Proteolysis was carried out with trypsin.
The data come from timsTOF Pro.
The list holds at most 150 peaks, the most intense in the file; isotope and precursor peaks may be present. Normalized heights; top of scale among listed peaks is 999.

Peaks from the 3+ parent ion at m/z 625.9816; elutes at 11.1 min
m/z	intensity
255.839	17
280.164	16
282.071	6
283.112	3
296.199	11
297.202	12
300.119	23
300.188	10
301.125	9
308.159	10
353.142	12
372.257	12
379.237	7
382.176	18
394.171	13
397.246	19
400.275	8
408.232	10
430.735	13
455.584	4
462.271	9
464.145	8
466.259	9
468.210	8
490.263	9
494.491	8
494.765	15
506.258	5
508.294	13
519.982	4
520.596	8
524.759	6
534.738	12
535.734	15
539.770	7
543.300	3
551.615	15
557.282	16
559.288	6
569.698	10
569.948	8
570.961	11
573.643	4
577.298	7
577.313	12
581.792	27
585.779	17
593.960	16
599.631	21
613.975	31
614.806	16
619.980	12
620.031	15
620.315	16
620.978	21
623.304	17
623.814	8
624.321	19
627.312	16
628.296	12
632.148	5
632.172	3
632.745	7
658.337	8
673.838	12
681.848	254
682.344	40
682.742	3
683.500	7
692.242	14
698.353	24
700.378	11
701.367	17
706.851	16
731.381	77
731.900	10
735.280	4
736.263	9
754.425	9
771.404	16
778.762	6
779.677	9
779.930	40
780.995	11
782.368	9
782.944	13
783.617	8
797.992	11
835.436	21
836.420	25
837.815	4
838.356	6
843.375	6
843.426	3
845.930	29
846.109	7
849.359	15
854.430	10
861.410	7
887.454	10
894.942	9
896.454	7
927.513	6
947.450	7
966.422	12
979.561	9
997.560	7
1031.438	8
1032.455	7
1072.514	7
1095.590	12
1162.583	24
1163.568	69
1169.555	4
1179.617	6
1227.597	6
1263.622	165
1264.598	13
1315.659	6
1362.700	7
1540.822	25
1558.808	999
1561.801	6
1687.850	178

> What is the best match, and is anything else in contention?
{"STEPVVTSSESEDRKPK": 0.99}

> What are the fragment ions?
y3 +KPK: 372.257
y10: 1162.583
y10^2: 581.792
y11 +T: 1263.622
y12 +V: 1362.700
y12^2: 681.848
y13^2 +V: 731.381
y14 +P: 1558.808
y15 +E: 1687.850
y16^2 +T: 894.942
y6-H2O: 754.425
y11-H2O^2: 623.304
y14-NH3^2: 771.404
y15-H2O^2: 835.436
b3-H2O: 300.119
parent-H2O^3: 619.980
parent-NH3^3: 620.315
internal PVV: 296.199
internal PVVT: 397.246
b3-H2O M+1: 301.125
y12^2 M+1: 682.344

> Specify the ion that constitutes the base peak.
The signal at m/z 1558.808 corresponds to y14, namely the last 14 residues (PVVTSSESEDRKPK), charge 1+.